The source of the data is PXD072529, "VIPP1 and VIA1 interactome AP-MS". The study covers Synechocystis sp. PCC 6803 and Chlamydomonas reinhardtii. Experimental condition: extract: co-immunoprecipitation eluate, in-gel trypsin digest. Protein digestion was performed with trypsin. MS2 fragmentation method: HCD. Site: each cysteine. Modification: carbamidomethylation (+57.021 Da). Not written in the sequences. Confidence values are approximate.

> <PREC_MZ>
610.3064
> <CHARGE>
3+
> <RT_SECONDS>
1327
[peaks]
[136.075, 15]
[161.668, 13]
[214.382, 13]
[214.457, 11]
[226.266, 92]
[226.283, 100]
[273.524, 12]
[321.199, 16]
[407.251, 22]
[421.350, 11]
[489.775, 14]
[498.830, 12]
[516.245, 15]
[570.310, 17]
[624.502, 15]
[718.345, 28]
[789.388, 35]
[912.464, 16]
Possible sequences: {"RLHYVEGGQAGNREDK": "good, 90%"}
Mods: none
Calculated mass: 1827.8976 Da
Precursor mass error: -0.1 ppm
Intensity explained: 32%
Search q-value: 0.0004
From protein: 60S ribosomal protein L7 (CHLRE_12g537800v5, A0A2K3D598)
Species: Chlamydomonas reinhardtii
Neutral mass: 1827.897 Da
Order not fixed by the main ion series: R1-H3, V5-E6, G11-K16
Peak assignments:
* 718.35 = y6
* 789.39 = y7
* 516.25 = y10++
* 407.25 = b3
* 570.31 = b4
* 912.46 = b8
* 136.08 = immonium Y